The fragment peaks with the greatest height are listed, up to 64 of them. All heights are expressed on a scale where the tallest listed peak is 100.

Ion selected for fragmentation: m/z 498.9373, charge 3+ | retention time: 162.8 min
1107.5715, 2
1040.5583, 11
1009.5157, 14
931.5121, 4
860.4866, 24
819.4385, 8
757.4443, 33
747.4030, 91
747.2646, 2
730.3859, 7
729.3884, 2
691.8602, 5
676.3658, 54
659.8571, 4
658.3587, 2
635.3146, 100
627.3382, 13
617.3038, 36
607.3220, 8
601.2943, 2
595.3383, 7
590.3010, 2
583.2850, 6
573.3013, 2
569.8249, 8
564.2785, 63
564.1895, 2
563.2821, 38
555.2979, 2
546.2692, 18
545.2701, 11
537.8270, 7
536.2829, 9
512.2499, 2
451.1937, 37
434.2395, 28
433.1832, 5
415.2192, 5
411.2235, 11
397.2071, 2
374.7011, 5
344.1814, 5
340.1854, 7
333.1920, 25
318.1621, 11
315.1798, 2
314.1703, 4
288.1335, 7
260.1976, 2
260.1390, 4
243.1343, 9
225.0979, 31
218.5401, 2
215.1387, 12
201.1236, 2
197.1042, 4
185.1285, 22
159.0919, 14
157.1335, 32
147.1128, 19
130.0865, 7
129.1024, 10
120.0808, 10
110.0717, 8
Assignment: HSPELAIALETWK - 99%
Elemental formula: C69H107N17O20
Cleavages seen: 10 of 12
Order not shown by the fragments: H1-S2, P3-E4
What each peak is:
1107.5715, 2 (?)
1040.5583, 11 (?)
1009.5157, 14 (?)
931.5121, 4 (?)
860.4866, 24 (y7)
819.4385, 8 (b8)
757.4443, 33 (?)
747.4030, 91 (y6)
747.2646, 2 (?)
730.3859, 7 (b7-18)
729.3884, 2 (y6-18)
691.8602, 5 (?)
676.3658, 54 (y5)
659.8571, 4 (?)
658.3587, 2 (y5-18)
635.3146, 100 (b6)
627.3382, 13 (y11-17^2)
617.3038, 36 (b6-18)
607.3220, 8 (a6)
601.2943, 2 (?)
595.3383, 7 (?)
590.3010, 2 (?)
583.2850, 6 (?)
573.3013, 2 (?)
569.8249, 8 (?)
564.2785, 63 (b5)
564.1895, 2 (?)
563.2821, 38 (y4)
555.2979, 2 (?)
546.2692, 18 (b5-18)
545.2701, 11 (y4-18)
537.8270, 7 (?)
536.2829, 9 (a5)
512.2499, 2 (?)
451.1937, 37 (b4)
434.2395, 28 (y3)
433.1832, 5 (b4-18)
415.2192, 5 (internal-ALET)
411.2235, 11 (internal-PELA)
397.2071, 2 (?)
374.7011, 5 (b7^2)
344.1814, 5 (internal-LET)
340.1854, 7 (internal-PEL)
333.1920, 25 (y2)
318.1621, 11 (b6^2)
315.1798, 2 (y2-18)
314.1703, 4 (internal-ELA)
288.1335, 7 (internal-TW)
260.1976, 2 (?)
260.1390, 4 (internal-TW-28)
243.1343, 9 (internal-EL)
225.0979, 31 (b2)
218.5401, 2 (?)
215.1387, 12 (internal-EL-28)
201.1236, 2 (?)
197.1042, 4 (a2)
185.1285, 22 (internal-LA)
159.0919, 14 (Imm-W)
157.1335, 32 (internal-LA-28)
147.1128, 19 (y1)
130.0865, 7 (y1-17)
129.1024, 10 (y1-18)
120.0808, 10 (?)
110.0717, 8 (Imm-H)

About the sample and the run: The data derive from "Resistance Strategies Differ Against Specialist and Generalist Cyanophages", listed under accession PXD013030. Proteins extracted in 2% SDC with sonication, reduced, alkylated and digested twice with trypsin, desalted on C18 tips; label-free reverse-phase nanoLC (180 min gradient) on a Q Exactive Plus, positive mode, top-10 HCD. The sample: organism: Synechococcus; treatment: cyanophage infection. Proteins were proteolysed with trypsin. The peptide ions were fragmented by HCD.